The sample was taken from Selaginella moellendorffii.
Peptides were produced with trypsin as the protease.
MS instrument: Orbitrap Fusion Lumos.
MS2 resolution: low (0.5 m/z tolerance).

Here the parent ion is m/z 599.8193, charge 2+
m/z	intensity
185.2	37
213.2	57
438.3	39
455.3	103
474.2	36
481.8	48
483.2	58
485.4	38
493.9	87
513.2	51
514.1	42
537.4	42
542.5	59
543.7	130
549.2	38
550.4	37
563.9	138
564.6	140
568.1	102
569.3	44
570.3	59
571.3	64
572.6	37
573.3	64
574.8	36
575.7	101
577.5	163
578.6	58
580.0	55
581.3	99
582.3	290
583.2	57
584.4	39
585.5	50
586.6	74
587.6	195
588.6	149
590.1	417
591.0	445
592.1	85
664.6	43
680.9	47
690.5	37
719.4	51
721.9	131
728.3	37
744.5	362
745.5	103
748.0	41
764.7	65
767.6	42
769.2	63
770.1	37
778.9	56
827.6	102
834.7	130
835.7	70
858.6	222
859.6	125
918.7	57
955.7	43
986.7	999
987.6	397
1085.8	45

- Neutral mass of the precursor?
  1197.624 Da, the result of (m/z minus 1.00728) times 2.

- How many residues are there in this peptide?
  Its length is 11 residues.

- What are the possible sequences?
  1) IVGANPEELEK	very strong, 99%

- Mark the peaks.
  185.2 is a2, 213.2 is b2, 438.3 is b5-NH3, 455.3 is b5, 493.9 is y9²⁺, 543.7 is y10²⁺, 591.0 is prec-H2O²⁺, 664.6 is b7-NH3, 744.5 is y6, 745.5 is y6 isotope, 858.6 is y7, 859.6 is y7 isotope, 986.7 is y9, 987.6 is y9 isotope, 1085.8 is y10

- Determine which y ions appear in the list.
  y6, y7, y9 and y10.

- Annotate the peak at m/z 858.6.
  The peak at m/z 858.6 is assigned to y7, which represents the last 7 residues (NPEELEK), charge 1+.

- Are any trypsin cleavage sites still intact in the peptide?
  Missed cleavages: none.